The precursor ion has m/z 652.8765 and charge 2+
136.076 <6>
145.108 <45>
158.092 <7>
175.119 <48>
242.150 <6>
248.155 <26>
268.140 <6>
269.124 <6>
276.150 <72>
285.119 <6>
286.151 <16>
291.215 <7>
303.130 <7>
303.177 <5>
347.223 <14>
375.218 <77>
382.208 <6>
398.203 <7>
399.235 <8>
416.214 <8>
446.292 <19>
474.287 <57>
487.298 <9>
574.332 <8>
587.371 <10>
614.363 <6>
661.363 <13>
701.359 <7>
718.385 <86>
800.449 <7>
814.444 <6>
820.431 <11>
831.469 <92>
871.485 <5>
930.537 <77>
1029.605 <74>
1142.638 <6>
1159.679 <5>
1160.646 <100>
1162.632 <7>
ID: (itraq4)-QLTSAMLLQR [0.90]
Modifications: an iTRAQ 4-plex tag on the N-terminus
Elemental formula: C53[13C]3H101N16[15N]O16S
Monoisotopic mass: 1303.7404 Da
Intensity explained: 16%
Backbone bonds with an ion: 4 of 9
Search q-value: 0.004
Species: Mus musculus
Residues the ladder does not order: Q1-T3, A5-L8
Fragment assignments: {"whole tag": 145.11, "y1-NH3": 158.09, "y1": 175.12, "y2-NH3": 286.15, "y2": 303.18, "y3-NH3": 399.24, "b3": 487.30, "b4": 574.33, "y7-H2O": 800.45, "b7-H2O": 871.49}

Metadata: Sample origin: Mus musculus. Experimental condition: material: sperm; itraq mix: Cmtm4 knockout and wild type. The peptides result from digestion with trypsin. Acquired on Q Exactive.